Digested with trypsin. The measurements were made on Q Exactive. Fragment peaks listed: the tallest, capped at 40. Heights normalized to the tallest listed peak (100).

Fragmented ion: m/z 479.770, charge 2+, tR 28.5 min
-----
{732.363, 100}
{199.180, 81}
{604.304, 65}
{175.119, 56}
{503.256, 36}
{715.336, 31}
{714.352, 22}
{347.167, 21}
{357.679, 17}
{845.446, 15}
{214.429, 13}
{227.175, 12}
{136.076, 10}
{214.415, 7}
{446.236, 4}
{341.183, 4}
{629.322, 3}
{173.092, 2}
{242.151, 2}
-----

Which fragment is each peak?
- 175.119: y(1)+
- 199.180: a(2)+
- 227.175: b(2)+
- 242.151: internal-IQ
- 347.167: y(3)+
- 357.679: y(7)-H2O++
- 446.236: y(4)+
- 503.256: y(5)+
- 604.304: y(6)+
- 714.352: y(7)-H2O+
- 715.336: y(7)-NH3+
- 732.363: y(7)+
- 845.446: y(8)+

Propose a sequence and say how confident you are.
IIQTGVGDR [almost certain]

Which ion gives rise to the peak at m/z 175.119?
The ion at m/z 175.119 is y(1)+, corresponding to the last residue (R), charge 1+.

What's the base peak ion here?
At m/z 732.363: y(7)+, corresponding to the last 7 residues (QTGVGDR), charge 1+.

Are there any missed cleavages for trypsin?
No missed cleavages.

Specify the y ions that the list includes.
y1, y3, y4, y5, y6, y7 and y8.